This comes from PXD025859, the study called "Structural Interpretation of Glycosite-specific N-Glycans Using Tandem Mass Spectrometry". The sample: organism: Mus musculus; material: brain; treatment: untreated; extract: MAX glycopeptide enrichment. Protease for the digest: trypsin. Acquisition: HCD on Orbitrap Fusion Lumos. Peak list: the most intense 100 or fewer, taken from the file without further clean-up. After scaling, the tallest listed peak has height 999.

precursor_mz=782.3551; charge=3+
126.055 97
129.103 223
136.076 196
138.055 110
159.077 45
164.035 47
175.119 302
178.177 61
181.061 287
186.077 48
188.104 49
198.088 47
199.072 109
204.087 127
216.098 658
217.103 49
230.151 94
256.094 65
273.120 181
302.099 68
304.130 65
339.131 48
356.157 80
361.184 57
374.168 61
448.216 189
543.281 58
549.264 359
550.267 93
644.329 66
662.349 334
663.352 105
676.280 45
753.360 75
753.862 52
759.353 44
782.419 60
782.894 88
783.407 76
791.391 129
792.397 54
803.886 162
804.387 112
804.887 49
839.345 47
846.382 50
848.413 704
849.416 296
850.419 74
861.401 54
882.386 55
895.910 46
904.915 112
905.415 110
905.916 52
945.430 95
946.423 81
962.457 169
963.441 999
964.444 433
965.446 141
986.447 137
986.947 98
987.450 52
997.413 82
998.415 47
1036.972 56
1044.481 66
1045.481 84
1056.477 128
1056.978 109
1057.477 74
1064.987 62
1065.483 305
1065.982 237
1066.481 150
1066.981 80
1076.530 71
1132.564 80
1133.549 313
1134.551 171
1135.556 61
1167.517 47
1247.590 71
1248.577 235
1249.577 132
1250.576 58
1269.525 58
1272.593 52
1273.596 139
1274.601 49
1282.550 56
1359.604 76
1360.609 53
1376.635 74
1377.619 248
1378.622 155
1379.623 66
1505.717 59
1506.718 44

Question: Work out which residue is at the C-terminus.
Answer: It is arginine (R).

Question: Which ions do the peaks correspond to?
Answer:
175.12: y1+ +R
361.18: y3+ +AD
448.22: y4+ +S
549.26: y5+ +T
662.35: y6+ +L
791.39: y7+ +E
848.41: y8+ +G
963.44: y9+ +N[Deamidated]
1076.53: y10+ +I
1133.55: y11+ +G
1248.58: y12+ +N[Deamidated]
1377.62: y13+ +E
1505.72: y14+ +K
753.36: y14++
803.89: y15++ +T
861.40: y16++ +D
904.92: y17++ +S
986.45: y18++ +Y
1036.97: y19++ +T
1065.48: y20++ +G
216.10: b2+ +SQ
273.12: b3+ +G
374.17: b4+ +T
1269.53: b12+
945.43: y9-H2O+
1359.60: y13-H2O+
895.91: y17-H2O++
1056.48: y20-H2O++
198.09: b2-H2O+
199.07: b2-NH3+
256.09: b3-NH3+
356.16: b4-H2O+
188.10: a2+
159.08: int(GT)
230.15: int(TK)
302.10: int(EN[Deamidated]G)
136.08: Y immonium
217.10: b2+ M+1
550.27: y5+ M+1
663.35: y6+ M+1
753.86: y14++ M+1
792.40: y7+ M+1
804.39: y15++ M+1
804.89: y15++ M+2
849.42: y8+ M+1
850.42: y8+ M+2
905.42: y17++ M+1
905.92: y17++ M+2
964.44: y9+ M+1
965.45: y9+ M+2
986.95: y18++ M+1
987.45: y18++ M+2
1056.98: y20-H2O++ M+1
1057.48: y20-H2O++ M+2
1065.98: y20++ M+1
1066.48: y20++ M+2
1066.98: y20++ M+3
1134.55: y11+ M+1
1135.56: y11+ M+2
1249.58: y12+ M+1
1250.58: y12+ M+2
1360.61: y13-H2O+ M+1
1378.62: y13+ M+1
1379.62: y13+ M+2
1506.72: y14+ M+1

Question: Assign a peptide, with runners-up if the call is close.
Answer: SQGTYSDTKEN[Deamidated]GIN[Deamidated]GELTSADR
Assignment confidence: near certain, 98%

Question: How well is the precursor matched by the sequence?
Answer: The m/z calculates to 782.3507, so the error is +5.6 ppm.

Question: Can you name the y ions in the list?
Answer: y1, y3, y4, y5, y6, y7, y8, y9, y10, y11, y12, y13, y14, y15, y16, y17, y18, y19 and y20.

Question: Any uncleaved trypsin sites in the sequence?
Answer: 1 in total, after K9.